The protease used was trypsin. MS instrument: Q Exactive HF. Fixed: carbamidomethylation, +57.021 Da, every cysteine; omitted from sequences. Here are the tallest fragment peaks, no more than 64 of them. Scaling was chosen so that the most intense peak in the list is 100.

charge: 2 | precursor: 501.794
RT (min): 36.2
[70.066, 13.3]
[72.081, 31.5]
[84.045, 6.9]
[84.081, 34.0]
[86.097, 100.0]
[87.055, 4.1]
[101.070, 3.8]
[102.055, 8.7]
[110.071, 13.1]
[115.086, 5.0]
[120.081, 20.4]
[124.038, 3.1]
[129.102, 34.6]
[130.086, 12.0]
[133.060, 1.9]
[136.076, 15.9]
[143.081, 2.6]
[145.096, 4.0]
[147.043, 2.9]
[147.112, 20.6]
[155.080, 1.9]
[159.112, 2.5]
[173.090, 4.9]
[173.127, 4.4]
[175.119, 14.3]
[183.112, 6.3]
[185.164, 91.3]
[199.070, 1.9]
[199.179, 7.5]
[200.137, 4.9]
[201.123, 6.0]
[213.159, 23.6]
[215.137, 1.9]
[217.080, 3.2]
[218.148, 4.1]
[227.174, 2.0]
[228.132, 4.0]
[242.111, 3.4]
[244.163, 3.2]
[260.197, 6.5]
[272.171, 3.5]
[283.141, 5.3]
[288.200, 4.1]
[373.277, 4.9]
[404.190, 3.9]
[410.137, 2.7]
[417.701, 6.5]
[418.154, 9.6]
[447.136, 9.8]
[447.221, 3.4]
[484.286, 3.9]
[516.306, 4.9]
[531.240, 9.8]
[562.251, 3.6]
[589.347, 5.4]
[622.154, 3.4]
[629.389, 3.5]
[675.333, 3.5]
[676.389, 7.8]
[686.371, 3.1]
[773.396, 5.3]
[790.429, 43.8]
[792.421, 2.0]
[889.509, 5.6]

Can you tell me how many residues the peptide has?
9 residues.

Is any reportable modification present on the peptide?
Negative.

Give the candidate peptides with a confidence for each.
1. LVNSSEIIK [high, 99%]

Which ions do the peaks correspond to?
m/z 72.081: imm V
m/z 84.045: imm E-H2O
m/z 84.081: imm K-NH3
m/z 86.097: imm L/I
m/z 87.055: imm N
m/z 102.055: imm E
m/z 129.102: y1-H2O+
m/z 130.086: y1-NH3+
m/z 147.112: y1+
m/z 185.164: a2+
m/z 199.070: int(SE-H2O)
m/z 199.179: int(II-CO)
m/z 213.159: b2+
m/z 217.080: int(SE)
m/z 227.174: int(II)
m/z 260.197: y2+
m/z 373.277: y3+
m/z 418.154: int(NSSE)
m/z 589.347: y5+
m/z 676.389: y6+
m/z 773.396: y7-NH3+
m/z 790.429: y7+
m/z 889.509: y8+

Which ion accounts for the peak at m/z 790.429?
The m/z 790.429 peak is y7+, meaning the last 7 residues (NSSEIIK), charge 1+.

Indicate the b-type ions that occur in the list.
b2.